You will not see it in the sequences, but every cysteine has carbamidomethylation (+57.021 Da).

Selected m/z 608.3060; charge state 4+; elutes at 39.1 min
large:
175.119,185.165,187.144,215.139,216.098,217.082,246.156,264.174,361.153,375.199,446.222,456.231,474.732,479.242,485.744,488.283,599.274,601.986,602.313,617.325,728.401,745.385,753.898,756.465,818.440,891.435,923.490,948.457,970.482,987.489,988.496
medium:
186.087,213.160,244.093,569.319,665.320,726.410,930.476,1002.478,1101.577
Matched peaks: y1 175.12, y2 246.16, y3 375.20, y4 488.28, y5 617.33, y6 745.39, y9 987.49, y13 2+ 665.32, b2 215.14, b9 988.50, b10 1101.58, b9-H2O 970.48, b9-H2O 2+ 485.74, a2 187.14, IV-CO internal 185.17, GQ internal 186.09, IV internal 213.16, NT internal 216.10, DGA internal 244.09
Best hit: ITVDKDNTTIVDGAGGQQEIEAR (prob. 99%)
Modified residues: none
Molecular formula: C100H168N30O40
Theoretical neutral mass: 2429.2034 Da
Mass error: -3.5 ppm
Bond coverage: 10 of 22
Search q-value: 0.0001
Species: Myxococcus xanthus
Precursor neutral mass: 2429.195 Da

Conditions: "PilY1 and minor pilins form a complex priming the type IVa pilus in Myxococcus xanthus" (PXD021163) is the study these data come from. Taxon: Myxococcus xanthus DK 1622. Conditions of this sample: strain: DK1622 derivative. Cleavage enzyme: trypsin. Spectra were acquired on Q Exactive.